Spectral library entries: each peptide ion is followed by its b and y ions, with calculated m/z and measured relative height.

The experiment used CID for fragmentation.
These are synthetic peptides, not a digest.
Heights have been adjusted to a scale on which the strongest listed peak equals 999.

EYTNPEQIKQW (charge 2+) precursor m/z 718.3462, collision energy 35
205.097 : 33 = y(1)
293.113 : 53 = b(2)
333.156 : 250 = y(2)
394.161 : 30 = b(3)
416.222 : 3 = y(6)^2
461.251 : 999 = y(3)
464.748 : 107 = y(7)^2
508.204 : 100 = b(4)
521.769 : 93 = y(8)^2
552.272 : 33 = b(9)^2
572.293 : 117 = y(9)^2
574.335 : 365 = y(4)
605.257 : 15 = b(5)
616.301 : 236 = b(10)^2
653.825 : 46 = y(10)^2
702.393 : 192 = y(5)
734.299 : 54 = b(6)
831.436 : 49 = y(6)
862.358 : 110 = b(7)
928.489 : 974 = y(7)
975.442 : 584 = b(8)
1042.532 : 183 = y(8)
1103.537 : 242 = b(9)
1143.579 : 130 = y(9)
1231.595 : 204 = b(10)
1306.643 : 6 = y(10)

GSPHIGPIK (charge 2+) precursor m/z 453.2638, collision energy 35
145.061 : 10 = b(2)
147.113 : 24 = y(1)
190.090 : 1 = b(4)^2
242.114 : 2 = b(3)
260.197 : 3 = y(2)
264.181 : 1 = y(5)^2
275.143 : 1 = b(6)^2
332.711 : 45 = y(6)^2
357.250 : 29 = y(3)
379.172 : 22 = b(4)
380.211 : 5 = b(8)^2
381.237 : 999 = y(7)^2
414.271 : 113 = y(4)
424.753 : 11 = y(8)^2
492.257 : 56 = b(5)
527.355 : 74 = y(5)
549.278 : 20 = b(6)
646.331 : 4 = b(7)
664.414 : 65 = y(6)
759.415 : 72 = b(8)
761.467 : 76 = y(7)

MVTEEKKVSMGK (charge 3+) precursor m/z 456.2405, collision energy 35
147.113 : 6 = y(1)
168.091 : 3 = y(3)^2
204.134 : 28 = y(2)
231.116 : 105 = b(2)
261.141 : 4 = y(5)^2
325.189 : 23 = y(6)^2
332.164 : 10 = b(3)
335.175 : 8 = y(3)
359.676 : 5 = b(6)^2
389.236 : 122 = y(7)^2
422.207 : 41 = y(4)
423.723 : 22 = b(7)^2
461.206 : 2 = b(4)
473.257 : 11 = b(8)^2
518.279 : 37 = y(9)^2
521.275 : 39 = y(5)
568.803 : 999 = y(10)^2
582.294 : 7 = b(10)^2
590.249 : 35 = b(5)
610.804 : 36 = b(11)^2
618.337 : 679 = y(11)^2
649.370 : 24 = y(6)
718.344 : 3 = b(6)
777.465 : 6 = y(7)
846.439 : 5 = b(7)
906.508 : 5 = y(8)
1032.539 : 1 = b(9)
1035.550 : 1 = y(9)

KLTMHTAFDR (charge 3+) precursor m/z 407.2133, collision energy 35
172.121 : 5 = b(3)^2
175.119 : 234 = y(1)
219.111 : 4 = y(3)^2
237.641 : 4 = b(4)^2
242.186 : 31 = b(2)
254.629 : 8 = y(4)^2
290.146 : 88 = y(2)
305.153 : 129 = y(5)^2
306.170 : 293 = b(5)^2
343.234 : 50 = b(3)
356.694 : 240 = b(6)^2
373.683 : 123 = y(6)^2
392.213 : 279 = b(7)^2
437.214 : 343 = y(3)
439.203 : 74 = y(7)^2
465.747 : 41 = b(8)^2
474.274 : 90 = b(4)
489.727 : 362 = y(8)^2
508.251 : 339 = y(4)
523.260 : 238 = b(9)^2
546.269 : 999 = y(9)^2
609.299 : 262 = y(5)
611.333 : 144 = b(5)
712.381 : 2 = b(6)
746.358 : 46 = y(6)
877.398 : 4 = y(7)
930.487 : 2 = b(8)

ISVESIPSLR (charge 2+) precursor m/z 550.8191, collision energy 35
175.119 : 9 = y(1)
201.123 : 43 = b(2)
288.203 : 12 = y(2)
293.190 : 1 = y(5)^2
300.192 : 16 = b(3)
375.235 : 26 = y(3)
401.227 : 34 = y(7)^2
429.234 : 144 = b(4)
450.761 : 247 = y(8)^2
472.288 : 999 = y(4)
494.277 : 31 = y(9)^2
516.266 : 63 = b(5)
585.372 : 163 = y(5)
629.350 : 225 = b(6)
672.404 : 372 = y(6)
726.403 : 9 = b(7)
801.446 : 264 = y(7)
813.435 : 11 = b(8)
900.515 : 171 = y(8)
926.519 : 17 = b(9)
987.547 : 52 = y(9)

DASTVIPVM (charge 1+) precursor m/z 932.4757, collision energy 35
274.103 : 2 = b(3)
346.180 : 115 = y(3)
375.151 : 6 = b(4)
459.264 : 177 = y(4)
474.219 : 205 = b(5)
558.332 : 4 = y(5)
587.304 : 999 = b(6)
659.380 : 8 = y(6)
684.356 : 21 = b(7)
746.412 : 11 = y(7)
783.425 : 208 = b(8)
817.449 : 1 = y(8)

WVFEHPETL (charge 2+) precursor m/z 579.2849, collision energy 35
233.150 : 63 = y(2)
286.155 : 252 = b(2)
362.192 : 2 = y(3)
363.177 : 4 = y(6)^2
433.223 : 43 = b(3)
436.711 : 11 = y(7)^2
459.245 : 156 = y(4)
463.214 : 21 = b(7)^2
486.245 : 6 = y(8)^2
513.738 : 440 = b(8)^2
562.266 : 153 = b(4)
596.304 : 42 = y(5)
699.325 : 124 = b(5)
725.346 : 82 = y(6)
796.378 : 4 = b(6)
872.415 : 999 = y(7)
925.420 : 77 = b(7)
971.483 : 52 = y(8)
1026.468 : 59 = b(8)